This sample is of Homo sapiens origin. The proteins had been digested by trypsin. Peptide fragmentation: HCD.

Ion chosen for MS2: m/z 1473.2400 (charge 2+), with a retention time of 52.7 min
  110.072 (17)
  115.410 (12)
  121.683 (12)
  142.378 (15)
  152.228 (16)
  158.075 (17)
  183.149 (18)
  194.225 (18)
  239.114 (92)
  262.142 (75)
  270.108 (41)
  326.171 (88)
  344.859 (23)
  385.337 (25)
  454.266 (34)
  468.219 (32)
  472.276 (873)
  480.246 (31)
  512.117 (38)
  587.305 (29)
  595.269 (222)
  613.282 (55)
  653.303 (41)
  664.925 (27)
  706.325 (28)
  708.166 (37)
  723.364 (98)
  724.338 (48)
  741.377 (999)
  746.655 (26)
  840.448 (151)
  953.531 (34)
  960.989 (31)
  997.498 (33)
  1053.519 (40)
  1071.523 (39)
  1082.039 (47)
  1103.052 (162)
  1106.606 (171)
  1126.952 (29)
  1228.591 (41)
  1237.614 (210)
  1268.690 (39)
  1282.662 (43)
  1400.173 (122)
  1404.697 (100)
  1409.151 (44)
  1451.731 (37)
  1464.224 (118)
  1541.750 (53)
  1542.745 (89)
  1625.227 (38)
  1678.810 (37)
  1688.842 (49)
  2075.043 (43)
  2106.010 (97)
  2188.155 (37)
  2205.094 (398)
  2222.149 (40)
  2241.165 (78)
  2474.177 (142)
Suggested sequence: THTQGQAFSLSVFHHWQIVPGDPLDK
Posterior probability: 99%
Monoisotopic mass: 2944.4620 Da; Precursor mass error: +1.2 ppm; Observed mass: 2944.465 Da
Fragment assignments:
m/z 110.07: imm(H)
m/z 239.11: b2
m/z 262.14: y2
m/z 270.11: PGD internal
m/z 326.17: DPL internal
m/z 454.27: y4-H2O
m/z 468.22: b4
m/z 472.28: y4
m/z 480.25: PGDPL internal
m/z 587.31: y5
m/z 595.27: PGDPLD internal
m/z 653.30: b6
m/z 706.33: b7-H2O
m/z 723.36: y7-H2O
m/z 724.34: b7
m/z 741.38: y7
m/z 840.45: y8
m/z 953.53: y9
m/z 1053.52: b18++
m/z 1071.52: b10
m/z 1103.05: b19++
m/z 1228.59: b22-H2O++
m/z 1237.61: b22++
m/z 1400.17: b25++
m/z 1404.70: b13
m/z 1464.22: precursor-H2O++
m/z 1541.75: b14
m/z 1542.75: b14 iso1
m/z 1678.81: b15
m/z 1688.84: y14
m/z 2075.04: y18
m/z 2106.01: b18
m/z 2205.09: b19
m/z 2222.15: y19
m/z 2474.18: b22